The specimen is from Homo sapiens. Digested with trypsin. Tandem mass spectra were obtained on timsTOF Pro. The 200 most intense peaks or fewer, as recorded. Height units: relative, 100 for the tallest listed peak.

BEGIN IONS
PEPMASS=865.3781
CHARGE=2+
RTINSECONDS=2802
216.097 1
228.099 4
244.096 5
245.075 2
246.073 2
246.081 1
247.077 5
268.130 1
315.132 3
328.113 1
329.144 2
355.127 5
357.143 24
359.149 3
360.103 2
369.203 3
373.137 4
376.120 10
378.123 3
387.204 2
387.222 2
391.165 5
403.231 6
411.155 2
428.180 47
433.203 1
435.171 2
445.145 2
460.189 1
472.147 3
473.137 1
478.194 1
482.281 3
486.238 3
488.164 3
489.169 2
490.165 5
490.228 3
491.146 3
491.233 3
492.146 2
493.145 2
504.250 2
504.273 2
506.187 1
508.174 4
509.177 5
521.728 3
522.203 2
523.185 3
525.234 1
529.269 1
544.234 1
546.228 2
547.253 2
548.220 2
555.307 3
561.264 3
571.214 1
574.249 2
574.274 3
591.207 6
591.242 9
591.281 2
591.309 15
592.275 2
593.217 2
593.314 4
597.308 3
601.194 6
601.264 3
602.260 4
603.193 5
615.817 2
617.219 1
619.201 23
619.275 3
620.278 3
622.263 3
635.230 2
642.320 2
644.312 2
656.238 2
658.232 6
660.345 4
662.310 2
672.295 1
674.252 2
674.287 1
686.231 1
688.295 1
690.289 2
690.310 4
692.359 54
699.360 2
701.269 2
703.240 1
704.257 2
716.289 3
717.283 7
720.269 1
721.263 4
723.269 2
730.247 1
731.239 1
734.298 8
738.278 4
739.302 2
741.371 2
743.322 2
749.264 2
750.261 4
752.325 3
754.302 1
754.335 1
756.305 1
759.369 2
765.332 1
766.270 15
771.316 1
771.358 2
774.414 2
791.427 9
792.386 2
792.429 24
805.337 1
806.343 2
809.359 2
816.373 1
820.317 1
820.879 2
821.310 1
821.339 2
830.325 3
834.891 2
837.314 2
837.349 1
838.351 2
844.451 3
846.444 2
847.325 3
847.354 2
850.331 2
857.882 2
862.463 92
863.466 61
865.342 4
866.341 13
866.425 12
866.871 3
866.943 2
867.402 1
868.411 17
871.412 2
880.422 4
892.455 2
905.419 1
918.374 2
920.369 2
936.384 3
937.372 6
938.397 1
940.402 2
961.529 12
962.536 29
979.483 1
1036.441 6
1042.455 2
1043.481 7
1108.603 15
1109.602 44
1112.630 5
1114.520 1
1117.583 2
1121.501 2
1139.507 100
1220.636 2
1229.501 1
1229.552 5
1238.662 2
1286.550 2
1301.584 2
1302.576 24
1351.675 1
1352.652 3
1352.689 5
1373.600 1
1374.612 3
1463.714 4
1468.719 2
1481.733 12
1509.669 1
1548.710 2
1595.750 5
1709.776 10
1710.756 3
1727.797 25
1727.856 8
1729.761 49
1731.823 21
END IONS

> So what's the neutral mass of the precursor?
It is 1728.742 Da, since (m/z − 1.00728) × 2 gives that value.

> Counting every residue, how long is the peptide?
14 residues.

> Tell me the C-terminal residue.
Arginine (R)

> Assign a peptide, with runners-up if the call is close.
(ac)-ANEAYPC(pam)PC(pam)DIGHR
Conf.: 0.99

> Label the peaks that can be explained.
228.099 → b2
315.132 → internal NEA
329.144 → a3
357.143 → b3
369.203 → y3
411.155 → b4-NH3
428.180 → b4
435.171 → internal YPC(pam)
460.189 → internal C(pam)DIG
478.194 → internal NEAY
482.281 → y4
521.728 → y8++
561.264 → y9-H2O++
591.242 → b5
597.308 → y5
658.232 → internal PC(pam)PC(pam)D
688.295 → b6
743.322 → y12-NH3++
754.335 → y6-NH3
771.316 → internal PC(pam)PC(pam)DI
771.358 → y6
868.411 → y7
1042.455 → y8
1121.501 → y9-H2O
1139.507 → y9
1302.576 → y10
1373.600 → y11

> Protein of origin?
Carboxymethylenebutenolidase homolog (CMBL, Q96DG6), residues 2 to 15.